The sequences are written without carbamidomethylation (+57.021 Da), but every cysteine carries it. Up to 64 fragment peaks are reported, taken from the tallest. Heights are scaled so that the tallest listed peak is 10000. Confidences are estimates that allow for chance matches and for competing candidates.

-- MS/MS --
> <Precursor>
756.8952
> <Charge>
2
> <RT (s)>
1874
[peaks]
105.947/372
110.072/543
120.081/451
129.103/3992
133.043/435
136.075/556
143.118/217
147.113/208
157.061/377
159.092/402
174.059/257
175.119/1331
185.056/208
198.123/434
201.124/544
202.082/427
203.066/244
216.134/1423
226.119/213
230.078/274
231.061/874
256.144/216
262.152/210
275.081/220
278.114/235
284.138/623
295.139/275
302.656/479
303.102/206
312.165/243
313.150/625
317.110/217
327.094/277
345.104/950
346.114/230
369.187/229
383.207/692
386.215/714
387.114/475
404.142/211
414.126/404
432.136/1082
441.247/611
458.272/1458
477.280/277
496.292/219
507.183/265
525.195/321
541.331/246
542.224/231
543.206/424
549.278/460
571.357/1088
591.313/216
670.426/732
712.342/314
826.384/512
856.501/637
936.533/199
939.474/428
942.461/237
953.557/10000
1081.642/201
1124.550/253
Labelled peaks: 159.092 imm. W; 175.119 y1; 198.123 internal SK-H2O; 202.082 internal NS; 203.066 a2; 216.134 internal SK; 230.078 internal DN; 231.061 b2; 256.144 internal PW-CO; 284.138 internal PW; 317.110 a3; 327.094 b3-H2O; 345.104 b3; 383.207 internal PWV; 404.142 a4; 414.126 b4-H2O; 432.136 b4; 441.247 y4-NH3; 458.272 y4; 477.280 y8++; 496.292 internal PWVL; 541.331 y9++; 542.224 b5-H2O; 543.206 b5-NH3; 571.357 y5; 670.426 y6; 856.501 y7; 936.533 y8-NH3; 953.557 y8; 1081.642 y9
Rank 1: DDNSKPWVLPSVR [0.99]
Modified residues: none
Calculated mass: 1511.7732 Da
Matched intensity: 63%
Backbone bonds with an ion: 9 of 12
Observed mass: 1511.776 Da
Order taken from the database: P10-V12

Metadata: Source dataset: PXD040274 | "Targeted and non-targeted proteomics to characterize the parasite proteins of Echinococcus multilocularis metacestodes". Sample species: Echinococcus multilocularis. Conditions of this sample: material: metacestode vesicle tissue; method: nanoLC C18, Q Exactive, data-dependent label-free. Digested with trypsin. Which fragmentation method? HCD.